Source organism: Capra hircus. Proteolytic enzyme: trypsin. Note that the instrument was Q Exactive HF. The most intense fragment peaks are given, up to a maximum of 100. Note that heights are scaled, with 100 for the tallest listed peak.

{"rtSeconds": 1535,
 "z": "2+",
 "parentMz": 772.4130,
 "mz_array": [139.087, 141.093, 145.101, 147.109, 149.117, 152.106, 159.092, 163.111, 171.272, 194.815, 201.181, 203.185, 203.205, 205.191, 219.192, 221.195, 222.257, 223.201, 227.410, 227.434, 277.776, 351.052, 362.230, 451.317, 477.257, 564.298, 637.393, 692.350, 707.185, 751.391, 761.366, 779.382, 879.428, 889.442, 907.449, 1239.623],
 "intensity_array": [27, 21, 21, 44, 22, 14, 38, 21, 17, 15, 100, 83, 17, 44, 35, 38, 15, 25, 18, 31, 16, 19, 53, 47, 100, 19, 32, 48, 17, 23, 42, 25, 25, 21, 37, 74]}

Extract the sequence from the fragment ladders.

The precursor's neutral mass is 1542.811 Da, given m/z 772.4130 and charge 2+.

Starting from a proton (1.007), the b series reads from the N-terminus:
b1 362.230: +361.223 = G with the terminal +304.21
b2 477.257: +115.027 = D
b3 564.298: +87.041 = S
b4 692.350: +128.052 = Q
b5 779.382: +87.032 = S
b6 907.449: +128.067 = Q
Remaining mass between the last b ion and MH+ - H2O: 618.36 = residues not identified by this step

These steps get as far as [iTRAQ8plex]-GDSQSQ<618.36>, leaving the gaps open.

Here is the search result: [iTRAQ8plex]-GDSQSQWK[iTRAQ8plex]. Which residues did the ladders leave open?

618.36: WK[iTRAQ8plex], 618.380 by calculation
Its calculated mass is 1542.825 Da, and the precursor gives 1542.811.

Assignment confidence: very high
Explained peaks:
| m/z | ion |
|---|---|
| 451.32 | y1 |
| 637.39 | y2 |
| 362.23 | b1 |
| 477.26 | b2 |
| 564.30 | b3 |
| 692.35 | b4 |
| 779.38 | b5 |
| 907.45 | b6 |
| 761.37 | b5-H2O |
| 889.44 | b6-H2O |
| 751.39 | a5 |
| 159.09 | imm. W |